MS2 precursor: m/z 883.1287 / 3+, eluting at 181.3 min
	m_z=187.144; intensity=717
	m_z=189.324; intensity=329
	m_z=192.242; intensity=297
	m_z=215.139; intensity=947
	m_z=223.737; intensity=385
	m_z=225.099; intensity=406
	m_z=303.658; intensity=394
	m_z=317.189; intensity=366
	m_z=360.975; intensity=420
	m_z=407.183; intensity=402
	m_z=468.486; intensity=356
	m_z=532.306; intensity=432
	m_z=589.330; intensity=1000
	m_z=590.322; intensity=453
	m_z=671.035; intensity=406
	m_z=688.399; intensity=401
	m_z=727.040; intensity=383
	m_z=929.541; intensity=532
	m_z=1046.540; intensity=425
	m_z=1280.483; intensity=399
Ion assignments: 532.31: y5, 589.33: y6 +G, 688.40: y7 +V, 929.54: y9 +IQ, 215.14: b2 +TI, 590.32: b5 +FEV, 187.14: a2
Sequence: TIFEVLEDEGIETELIQVGGTNIK
Est. probability: 90%
Mods: none | Elemental formula: C117H191N27O42 | Calculated mass: 2646.3640 Da | Intensity explained: 47% | Cleavages seen: 6 of 23 | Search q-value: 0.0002 | Protein: NADPH-dependent FMN reductase-like domain-containing protein (CT1300, Q8KCW0) | Protein positions: 22-45 | Order taken from the database: T1-I2, F3-V5, L6-L15, I16-Q17, G20-K24

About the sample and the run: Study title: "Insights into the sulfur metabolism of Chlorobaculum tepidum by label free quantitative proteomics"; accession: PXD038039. Sample organism: Chlorobaculum tepidum TLS. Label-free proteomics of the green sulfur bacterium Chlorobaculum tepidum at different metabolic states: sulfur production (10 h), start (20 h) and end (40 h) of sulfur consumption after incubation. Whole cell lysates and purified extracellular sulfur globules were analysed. Experimental condition: material: whole cell lysate; time: 40 hours post incubation. Protein digestion was performed with trypsin. Fragment ions were generated by HCD.